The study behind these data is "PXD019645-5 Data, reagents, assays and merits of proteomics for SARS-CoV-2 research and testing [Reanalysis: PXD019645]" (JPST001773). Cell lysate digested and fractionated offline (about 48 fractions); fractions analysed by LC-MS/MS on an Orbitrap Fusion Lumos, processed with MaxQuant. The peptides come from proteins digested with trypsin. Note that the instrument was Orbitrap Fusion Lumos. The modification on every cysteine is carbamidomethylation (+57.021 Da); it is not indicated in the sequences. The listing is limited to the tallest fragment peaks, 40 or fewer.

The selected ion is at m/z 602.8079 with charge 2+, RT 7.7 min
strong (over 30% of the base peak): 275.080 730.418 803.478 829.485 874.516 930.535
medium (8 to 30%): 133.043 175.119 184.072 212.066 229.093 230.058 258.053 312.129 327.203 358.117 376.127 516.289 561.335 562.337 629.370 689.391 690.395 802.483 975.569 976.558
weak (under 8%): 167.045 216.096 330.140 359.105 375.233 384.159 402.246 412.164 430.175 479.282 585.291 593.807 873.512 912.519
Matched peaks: a1 133.043, y1 175.119, internal NT 216.096, b2-NH3 258.053, b2 275.080, b3-H2O 358.117, b3-NH3 359.105, b3 376.127, y3 402.246, y4 516.289, parent-H2O++ 593.807, y5 629.370, y6 730.418, y7 829.485, y8-H2O 912.519, y8 930.535
Suggested sequence: CNTVTINLNR (0.99)
Molecular formula: C48H85N17O17S
Error: -1.5 ppm
Explained intensity: 54%
Bonds covered: 7 of 9